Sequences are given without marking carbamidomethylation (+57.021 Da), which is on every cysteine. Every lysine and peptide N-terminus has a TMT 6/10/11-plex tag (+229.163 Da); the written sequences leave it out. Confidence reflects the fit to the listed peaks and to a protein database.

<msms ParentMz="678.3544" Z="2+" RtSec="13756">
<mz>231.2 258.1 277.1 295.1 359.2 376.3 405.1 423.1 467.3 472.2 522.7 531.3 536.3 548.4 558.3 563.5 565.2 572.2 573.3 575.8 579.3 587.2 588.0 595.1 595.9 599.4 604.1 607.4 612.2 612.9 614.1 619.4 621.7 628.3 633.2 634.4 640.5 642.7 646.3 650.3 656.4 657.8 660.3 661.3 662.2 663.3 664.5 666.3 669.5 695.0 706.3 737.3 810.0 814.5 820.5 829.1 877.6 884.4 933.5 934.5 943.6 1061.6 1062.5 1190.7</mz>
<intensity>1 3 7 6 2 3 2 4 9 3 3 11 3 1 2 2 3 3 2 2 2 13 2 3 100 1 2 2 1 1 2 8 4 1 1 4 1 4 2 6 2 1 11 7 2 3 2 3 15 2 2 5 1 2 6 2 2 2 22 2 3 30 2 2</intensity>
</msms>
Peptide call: ELFSNLQEF [99%]
Mods: only the fixed ones
Theoretical neutral mass: 1354.6972 Da
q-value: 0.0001
Measured neutral mass: 1354.694 Da
Cleavage: one end was not made by the enzyme
Residues whose order the peaks leave open: E1-L2
Fragment annotation: [(277.1, "y2-H2O"), (295.1, "y2"), (405.1, "y3-H2O"), (423.1, "y3"), (472.2, "b2"), (536.3, "y4"), (619.4, "b3"), (650.3, "y5"), (669.5, "precursor-H2O^2"), (706.3, "b4"), (737.3, "y6"), (820.5, "b5"), (884.4, "y7"), (933.5, "b6"), (934.5, "b6+i"), (1061.6, "b7"), (1062.5, "b7+i"), (1190.7, "b8")]

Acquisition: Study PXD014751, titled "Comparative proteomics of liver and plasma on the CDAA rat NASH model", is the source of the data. Sampled organism(s): Rattus norvegicus. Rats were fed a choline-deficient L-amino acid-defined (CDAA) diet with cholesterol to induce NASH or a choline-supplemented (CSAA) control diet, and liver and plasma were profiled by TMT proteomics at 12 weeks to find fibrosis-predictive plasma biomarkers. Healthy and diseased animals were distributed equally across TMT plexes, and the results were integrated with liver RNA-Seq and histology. Sample conditions: strain: Han Wistar (RjHan:WI); time: 12 weeks on diet; diet: CDAA and CSAA animals mixed in one TMT plex. Proteins were digested with trypsin. The mass spectrometer used was Orbitrap Fusion Lumos, with CID as the fragmentation method. Fragment masses are of low resolution, good to about 0.5 m/z.